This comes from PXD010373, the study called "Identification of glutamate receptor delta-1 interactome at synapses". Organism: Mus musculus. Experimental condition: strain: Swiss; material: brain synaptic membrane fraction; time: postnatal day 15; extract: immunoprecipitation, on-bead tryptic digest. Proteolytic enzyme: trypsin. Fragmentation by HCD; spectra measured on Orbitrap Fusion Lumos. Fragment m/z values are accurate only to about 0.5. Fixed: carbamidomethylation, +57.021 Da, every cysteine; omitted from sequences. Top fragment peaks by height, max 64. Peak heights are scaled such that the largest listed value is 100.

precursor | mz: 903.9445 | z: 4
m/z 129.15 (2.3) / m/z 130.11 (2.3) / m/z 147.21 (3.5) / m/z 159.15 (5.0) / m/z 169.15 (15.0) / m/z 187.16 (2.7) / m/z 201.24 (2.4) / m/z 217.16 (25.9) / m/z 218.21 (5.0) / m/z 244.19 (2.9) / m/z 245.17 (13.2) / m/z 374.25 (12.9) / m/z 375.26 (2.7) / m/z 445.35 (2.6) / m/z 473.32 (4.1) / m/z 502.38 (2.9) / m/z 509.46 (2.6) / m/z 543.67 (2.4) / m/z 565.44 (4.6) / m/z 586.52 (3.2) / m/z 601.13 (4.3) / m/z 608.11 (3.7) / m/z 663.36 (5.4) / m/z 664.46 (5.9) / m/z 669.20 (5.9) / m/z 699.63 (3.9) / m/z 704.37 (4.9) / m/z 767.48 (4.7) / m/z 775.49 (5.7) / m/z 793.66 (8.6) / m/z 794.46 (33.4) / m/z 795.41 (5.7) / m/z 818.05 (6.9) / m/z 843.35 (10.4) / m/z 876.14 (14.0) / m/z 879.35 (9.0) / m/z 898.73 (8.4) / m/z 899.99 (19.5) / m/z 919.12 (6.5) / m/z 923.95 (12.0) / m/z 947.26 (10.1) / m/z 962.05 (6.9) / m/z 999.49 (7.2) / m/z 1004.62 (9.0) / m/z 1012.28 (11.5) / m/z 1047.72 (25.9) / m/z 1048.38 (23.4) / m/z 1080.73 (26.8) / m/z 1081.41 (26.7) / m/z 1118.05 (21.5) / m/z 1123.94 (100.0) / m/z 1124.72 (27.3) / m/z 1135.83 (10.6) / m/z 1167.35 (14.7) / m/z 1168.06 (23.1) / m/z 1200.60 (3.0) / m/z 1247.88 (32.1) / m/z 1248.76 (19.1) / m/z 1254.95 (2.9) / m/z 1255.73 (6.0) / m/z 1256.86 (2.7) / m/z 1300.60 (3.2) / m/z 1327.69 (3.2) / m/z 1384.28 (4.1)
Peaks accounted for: [(129.15, "y1-H2O"), (130.11, "y1-NH3"), (147.21, "y1"), (159.15, "imm. W"), (217.16, "a2"), (245.17, "b2"), (374.25, "y3 or b3"), (473.32, "b4"), (502.38, "y4"), (509.46, "y10^2"), (565.44, "b9^2"), (586.52, "y16^3"), (704.37, "y6"), (775.49, "y7"), (879.35, "y16^2 or b23-H2O^3"), (947.26, "b25^3"), (1004.62, "y27^3"), (1047.72, "y28^3"), (1080.73, "y29^3 or b29^3"), (1123.94, "y30^3"), (1135.83, "y21^2"), (1167.35, "y31^3"), (1200.60, "y12-NH3"), (1384.28, "b24^2")]
Peptide candidates:
1) LMEVEQDQRITAEEAISHEWISGNAASDKNIK (prob. 99%)
Modifications: none | Precursor error: -1.0 ppm | Share of listed intensity explained: 43% | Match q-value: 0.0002 | Observed mass: 3611.749 Da